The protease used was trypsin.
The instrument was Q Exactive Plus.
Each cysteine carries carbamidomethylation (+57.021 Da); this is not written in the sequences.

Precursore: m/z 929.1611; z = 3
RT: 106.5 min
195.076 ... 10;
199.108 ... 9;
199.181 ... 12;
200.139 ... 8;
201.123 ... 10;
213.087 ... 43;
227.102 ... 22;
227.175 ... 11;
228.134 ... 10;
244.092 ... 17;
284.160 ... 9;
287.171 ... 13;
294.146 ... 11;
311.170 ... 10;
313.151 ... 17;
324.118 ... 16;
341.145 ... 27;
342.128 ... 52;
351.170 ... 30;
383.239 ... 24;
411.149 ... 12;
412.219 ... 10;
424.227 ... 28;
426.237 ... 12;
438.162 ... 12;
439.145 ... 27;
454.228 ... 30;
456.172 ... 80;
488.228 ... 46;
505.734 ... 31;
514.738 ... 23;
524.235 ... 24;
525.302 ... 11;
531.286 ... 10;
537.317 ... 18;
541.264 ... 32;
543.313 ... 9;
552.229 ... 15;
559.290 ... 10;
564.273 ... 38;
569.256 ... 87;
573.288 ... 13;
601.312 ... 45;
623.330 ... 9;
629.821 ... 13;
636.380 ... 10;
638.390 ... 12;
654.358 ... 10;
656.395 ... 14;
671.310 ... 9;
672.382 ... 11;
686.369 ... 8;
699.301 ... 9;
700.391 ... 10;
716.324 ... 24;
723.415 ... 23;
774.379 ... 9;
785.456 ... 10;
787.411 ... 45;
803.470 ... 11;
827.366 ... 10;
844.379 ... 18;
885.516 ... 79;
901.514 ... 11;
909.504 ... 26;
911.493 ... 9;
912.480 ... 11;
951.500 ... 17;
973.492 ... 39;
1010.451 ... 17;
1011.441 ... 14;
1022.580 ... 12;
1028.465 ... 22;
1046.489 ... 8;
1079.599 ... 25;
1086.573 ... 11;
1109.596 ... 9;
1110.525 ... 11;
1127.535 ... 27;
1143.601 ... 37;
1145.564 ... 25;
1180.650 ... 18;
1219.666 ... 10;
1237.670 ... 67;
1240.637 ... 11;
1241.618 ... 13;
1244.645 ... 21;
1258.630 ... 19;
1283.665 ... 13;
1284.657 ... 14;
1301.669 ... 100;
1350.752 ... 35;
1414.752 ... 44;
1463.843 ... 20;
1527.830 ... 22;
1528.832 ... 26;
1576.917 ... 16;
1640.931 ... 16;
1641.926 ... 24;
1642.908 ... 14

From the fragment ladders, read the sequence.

For precursor m/z 929.1611 and charge 3+: neutral mass 2784.461 Da.

The y series is read from the C-terminus and starts from water plus a proton (19.018):
y2 294.146: +275.128 = perhaps F + Q, or K + M(+15.99) (order unknown)
y3 351.170: +57.024 = G
y4 488.228: +137.058 = H
y5 601.312: +113.084 = L/I
y ion 787.411: +186.099 = perhaps W, or S + V (order unknown)
y ion 973.492: +186.081 = W
y ion 1086.573: +113.081 = L/I
y ion 1143.601: +57.028 = G
y ion 1244.645: +101.044 = T
y ion 1301.669: +57.024 = G
y ion 1414.752: +113.083 = L/I
y ion 1527.830: +113.078 = L/I
y ion 1640.931: +113.101 = L/I
Mass difference, last y ion to MH+: 1144.54 = a gap (residues unknown)

b series, read from the N-terminus, beginning at a proton (1.007):
b2 213.087: +212.080 = perhaps D + P (order unknown)
b3 342.128: +129.041 = E
b4 456.172: +114.044 = N
b5 569.256: +113.084 = L/I
b6 716.324: +147.068 = F
b ion 844.379: +128.055 = perhaps Q, or A + G (order unknown)
b ion 1046.489: +202.110 = perhaps T + T
b ion 1258.630: +212.141 = perhaps L/I + V (order unknown)

Between the cleavages of b 1046.489 and y 1640.931, by the precursor mass: 99.06 = V

That gives {212.080}ENLF{128.055}{202.110}VLLLGTGLW{186.099}LHG{275.128}; these steps do not settle the rest. Read L as L or I.

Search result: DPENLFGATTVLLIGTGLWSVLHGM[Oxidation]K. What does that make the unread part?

DP weighs 212.080, for the gap of 212.080.
GA weighs 128.059, for the gap of 128.055.
TT weighs 202.095, for the gap of 202.110.
SV weighs 186.100, for the gap of 186.099.
M[Oxidation]K weighs 275.130, for the gap of 275.128.
Calculated mass 2784.452 Da; observed 2784.461 Da.

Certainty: secure, 99%
Peak identities: b2-18 195.076, int PE-28 199.108, int LL-28 199.181, int NL-28 200.139, int TV 201.123, b2 213.087, int PE 227.102, int LL 227.175, int NL 228.134, int EN 244.092, y3-64 287.171, y2 294.146, b3-18 324.118, int PEN 341.145, b3 342.128, y3 351.170, y4-64 424.227, b4-18 438.162, b4-17 439.145, int PENL 454.228, b4 456.172, y4 488.228, y5-64 537.317, a5 541.264, b5-17 552.229, b5 569.256, y5 601.312, y6-64 636.380, b6-17 699.301, b6 716.324, y7-64 723.415, y7 787.411, b8-17 827.366, b8 844.379, y8 973.492, y9-64 1022.580, b10-18 1028.465, b10 1046.489, y10-64 1079.599, y9 1086.573, b11-18 1127.535, y10 1143.601, y11-64 1180.650, b24-18^2 1237.670, b12-17 1241.618, y11 1244.645, b12 1258.630, y12-18 1283.665, y12-17 1284.657, y12 1301.669, y13-64 1350.752, y13 1414.752, y14-64 1463.843, y14 1527.830, y14 M+1 1528.832, y15-64 1576.917, y15 1640.931, y15 M+1 1641.926